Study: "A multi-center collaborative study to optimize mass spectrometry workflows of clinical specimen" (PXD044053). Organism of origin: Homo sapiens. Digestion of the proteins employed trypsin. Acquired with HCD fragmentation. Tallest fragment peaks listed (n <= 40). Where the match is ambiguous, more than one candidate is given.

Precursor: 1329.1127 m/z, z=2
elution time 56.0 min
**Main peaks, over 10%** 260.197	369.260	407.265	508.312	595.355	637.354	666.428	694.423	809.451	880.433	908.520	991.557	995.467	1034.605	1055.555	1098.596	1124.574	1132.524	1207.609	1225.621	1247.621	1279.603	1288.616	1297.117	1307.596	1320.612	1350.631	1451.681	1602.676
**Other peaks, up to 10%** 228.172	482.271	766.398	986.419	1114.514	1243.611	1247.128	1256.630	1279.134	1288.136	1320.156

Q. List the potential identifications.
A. {"LVRPEVDVM[+15.9949]C[+47.9847]TAFHDNEETFLK": "strong, 90%"}

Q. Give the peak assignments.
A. 260.197: y2; 369.260: b3; 407.265: y3; 482.271: internal VRPE; 508.312: y4; 595.355: b5; 637.354: y5; 666.428: a6; 694.423: b6; 766.398: y6; 809.451: b7; 880.433: y7; 908.520: b8; 991.557: b9-CH4SO; 995.467: y8; 1055.555: b9; 1114.514: y9-H2O; 1132.524: y9; 1279.603: y10; 1297.117: parent-CH4SO++; 1307.596: b11; 1320.612: parent-NH3++; 1350.631: y11; 1451.681: y12; 1602.676: y13

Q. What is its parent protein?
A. Albumin (ALB, P02768), residues 139 to 160.

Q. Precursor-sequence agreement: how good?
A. We calculate m/z 1329.1147, so the error is -1.5 ppm.